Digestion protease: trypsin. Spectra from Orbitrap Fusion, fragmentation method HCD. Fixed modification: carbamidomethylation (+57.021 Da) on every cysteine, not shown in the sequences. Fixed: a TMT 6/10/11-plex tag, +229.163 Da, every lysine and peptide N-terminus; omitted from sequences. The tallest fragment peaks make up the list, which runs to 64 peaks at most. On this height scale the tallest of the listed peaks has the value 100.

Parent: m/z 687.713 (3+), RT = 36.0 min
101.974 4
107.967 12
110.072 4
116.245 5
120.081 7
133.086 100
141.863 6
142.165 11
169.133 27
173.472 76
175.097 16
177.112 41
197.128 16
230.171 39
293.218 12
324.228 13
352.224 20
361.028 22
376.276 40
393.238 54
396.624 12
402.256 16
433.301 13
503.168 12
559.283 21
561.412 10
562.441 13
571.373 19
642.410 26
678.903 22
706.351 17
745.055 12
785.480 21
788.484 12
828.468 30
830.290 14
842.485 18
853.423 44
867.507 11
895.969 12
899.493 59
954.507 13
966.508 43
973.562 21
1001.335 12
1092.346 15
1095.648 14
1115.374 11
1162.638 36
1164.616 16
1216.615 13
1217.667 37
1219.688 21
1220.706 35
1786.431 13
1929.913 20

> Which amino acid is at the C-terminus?
Arginine, R.

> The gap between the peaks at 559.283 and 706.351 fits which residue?
Difference 147.068, in line with phenylalanine (F) (residue mass 147.068).

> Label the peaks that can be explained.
[(559.283, "y5"), (706.351, "y6"), (853.423, "y7"), (966.508, "y8"), (1162.638, "y10"), (571.373, "b3"), (642.410, "b4"), (828.468, "b6"), (899.493, "b7"), (1216.615, "y11-NH3"), (120.081, "imm F"), (230.171, "tag ion")]

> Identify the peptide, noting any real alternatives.
DLLAEGAPVLFFPEGTR - 99%

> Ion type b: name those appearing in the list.
b3, b4, b6 and b7.

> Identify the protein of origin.
1-acyl-sn-glycerol-3-phosphate acyltransferase CHLREDRAFT_174358 (CHLREDRAFT_174358, A8J0J0), residues 222 to 238.

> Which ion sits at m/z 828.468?
The peak at m/z 828.468 comes from b6, that is, the first 6 residues (DLLAEG), charge 1+.

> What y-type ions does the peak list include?
y5, y6, y7, y8 and y10.